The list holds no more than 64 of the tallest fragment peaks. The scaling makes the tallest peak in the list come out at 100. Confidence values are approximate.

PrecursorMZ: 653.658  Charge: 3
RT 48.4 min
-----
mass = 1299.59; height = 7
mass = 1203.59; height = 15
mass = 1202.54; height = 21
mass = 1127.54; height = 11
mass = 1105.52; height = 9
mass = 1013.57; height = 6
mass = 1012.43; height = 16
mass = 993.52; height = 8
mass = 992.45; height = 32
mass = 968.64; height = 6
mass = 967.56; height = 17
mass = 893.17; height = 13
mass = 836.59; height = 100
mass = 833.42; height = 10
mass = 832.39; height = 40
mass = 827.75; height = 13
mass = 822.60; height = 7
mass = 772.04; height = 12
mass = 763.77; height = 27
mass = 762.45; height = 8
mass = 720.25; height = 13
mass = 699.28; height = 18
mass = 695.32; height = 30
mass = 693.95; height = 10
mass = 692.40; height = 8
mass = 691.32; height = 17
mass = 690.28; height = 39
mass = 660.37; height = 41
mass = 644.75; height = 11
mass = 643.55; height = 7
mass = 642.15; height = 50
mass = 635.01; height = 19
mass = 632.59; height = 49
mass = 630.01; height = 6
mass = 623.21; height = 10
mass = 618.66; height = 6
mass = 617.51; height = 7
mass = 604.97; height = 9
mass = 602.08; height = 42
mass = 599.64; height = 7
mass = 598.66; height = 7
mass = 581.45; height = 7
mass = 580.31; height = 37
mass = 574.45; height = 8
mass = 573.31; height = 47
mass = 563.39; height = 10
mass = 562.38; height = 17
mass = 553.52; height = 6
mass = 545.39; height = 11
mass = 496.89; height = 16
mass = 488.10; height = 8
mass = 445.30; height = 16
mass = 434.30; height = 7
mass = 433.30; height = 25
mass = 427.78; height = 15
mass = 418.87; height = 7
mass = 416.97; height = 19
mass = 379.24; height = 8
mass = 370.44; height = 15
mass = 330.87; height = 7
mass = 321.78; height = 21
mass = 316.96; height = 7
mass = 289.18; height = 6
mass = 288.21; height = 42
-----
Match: (+229.16)-SQQSPPLC(+57.02)HDYELR - secure
PTMs: a TMT 6/10/11-plex tag on the N-terminus and carbamidomethylation on C8; Formula: C81[13C]4H132N23[15N]O27S; Calculated mass: 1957.9519 Da; Bond coverage: 12 of 13; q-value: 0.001; Order not fixed by the main ion series: S1-Q2
Annotated peaks:
-----
mass = 1299.59; height = 7; ion = y10
mass = 1203.59; height = 15; ion = y9 M+1
mass = 1202.54; height = 21; ion = y9
mass = 1127.54; height = 11; ion = b8
mass = 1105.52; height = 9; ion = y8
mass = 1013.57; height = 6; ion = ?
mass = 1012.43; height = 16; ion = ?
mass = 993.52; height = 8; ion = y7 M+1
mass = 992.45; height = 32; ion = y7
mass = 968.64; height = 6; ion = b7 M+1
mass = 967.56; height = 17; ion = b7
mass = 893.17; height = 13; ion = b13(2+)
mass = 836.59; height = 100; ion = b12(2+)
mass = 833.42; height = 10; ion = y6 M+1
mass = 832.39; height = 40; ion = y6
mass = 827.75; height = 13; ion = ?
mass = 822.60; height = 7; ion = ?
mass = 772.04; height = 12; ion = b11(2+)
mass = 763.77; height = 27; ion = ?
mass = 762.45; height = 8; ion = ?
mass = 720.25; height = 13; ion = ?
mass = 699.28; height = 18; ion = ?
mass = 695.32; height = 30; ion = y5
mass = 693.95; height = 10; ion = y11(2+)
mass = 692.40; height = 8; ion = ?
mass = 691.32; height = 17; ion = ?
mass = 690.28; height = 39; ion = b10(2+)
mass = 660.37; height = 41; ion = b4
mass = 644.75; height = 11; ion = ?
mass = 643.55; height = 7; ion = ?
mass = 642.15; height = 50; ion = ?
mass = 635.01; height = 19; ion = ?
mass = 632.59; height = 49; ion = b9(2+)
mass = 630.01; height = 6; ion = ?
mass = 623.21; height = 10; ion = ?
mass = 618.66; height = 6; ion = ?
mass = 617.51; height = 7; ion = ?
mass = 604.97; height = 9; ion = ?
mass = 602.08; height = 42; ion = y9(2+)
mass = 599.64; height = 7; ion = ?
mass = 598.66; height = 7; ion = ?
mass = 581.45; height = 7; ion = y4 M+1
mass = 580.31; height = 37; ion = y4
mass = 574.45; height = 8; ion = b3 M+1
mass = 573.31; height = 47; ion = b3
mass = 563.39; height = 10; ion = ?
mass = 562.38; height = 17; ion = y4-H2O
mass = 553.52; height = 6; ion = y8(2+)
mass = 545.39; height = 11; ion = a3
mass = 496.89; height = 16; ion = y7(2+)
mass = 488.10; height = 8; ion = ?
mass = 445.30; height = 16; ion = b2
mass = 434.30; height = 7; ion = ?
mass = 433.30; height = 25; ion = ?
mass = 427.78; height = 15; ion = ?
mass = 418.87; height = 7; ion = ?
mass = 416.97; height = 19; ion = y6(2+)
mass = 379.24; height = 8; ion = b5(2+)
mass = 370.44; height = 15; ion = ?
mass = 330.87; height = 7; ion = ?
mass = 321.78; height = 21; ion = ?
mass = 316.96; height = 7; ion = ?
mass = 289.18; height = 6; ion = ?
mass = 288.21; height = 42; ion = y2
-----

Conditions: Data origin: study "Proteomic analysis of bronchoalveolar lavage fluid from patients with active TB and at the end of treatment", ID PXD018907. Taxon: Homo sapiens. Digest: trypsin. MS2 spectra: CID, acquired on Orbitrap Fusion Lumos. Fragment masses are of low resolution, good to about 0.5 m/z.